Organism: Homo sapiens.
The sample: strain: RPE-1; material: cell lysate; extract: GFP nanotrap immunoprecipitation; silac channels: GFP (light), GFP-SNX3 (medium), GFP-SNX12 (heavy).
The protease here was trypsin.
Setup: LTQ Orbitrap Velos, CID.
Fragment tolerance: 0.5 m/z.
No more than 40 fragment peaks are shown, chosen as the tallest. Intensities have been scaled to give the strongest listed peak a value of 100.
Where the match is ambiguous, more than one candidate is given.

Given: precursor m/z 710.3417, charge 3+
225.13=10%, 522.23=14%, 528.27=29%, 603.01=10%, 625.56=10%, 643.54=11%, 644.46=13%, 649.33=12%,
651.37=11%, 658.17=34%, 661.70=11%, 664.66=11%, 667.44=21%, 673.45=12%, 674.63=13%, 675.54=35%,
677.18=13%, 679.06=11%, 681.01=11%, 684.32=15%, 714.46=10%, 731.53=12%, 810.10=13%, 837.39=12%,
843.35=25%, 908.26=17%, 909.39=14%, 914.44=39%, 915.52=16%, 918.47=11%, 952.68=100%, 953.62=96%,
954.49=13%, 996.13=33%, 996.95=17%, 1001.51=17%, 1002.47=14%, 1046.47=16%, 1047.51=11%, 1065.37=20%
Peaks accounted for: 528.27 y4, 714.46 y6, 843.35 y7, 914.44 y8, 1046.47 y9, 603.01 y11++, 667.44 y12++, 952.68 y17++, 996.13 y18++, 664.66 y18+++, 225.13 b2, 918.47 b17++, 1065.37 b10-H2O, 915.52 y8 M+1, 1047.51 y9 M+1
Candidates, best first:
1) HSPTEDEESAK(+4.03)AEADAYIR(+6.02) (high)
Mods: a SILAC label on K11 and a heavy SILAC label on R19
Chemical formula: C82[13C]6H131[2H]4N25O36
Mass error: +3.7 ppm
Backbone bonds with an ion: 10 of 18
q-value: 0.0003
From protein: Microtubule-associated protein 1B (MAP1B, P46821)
Position in protein: 969-987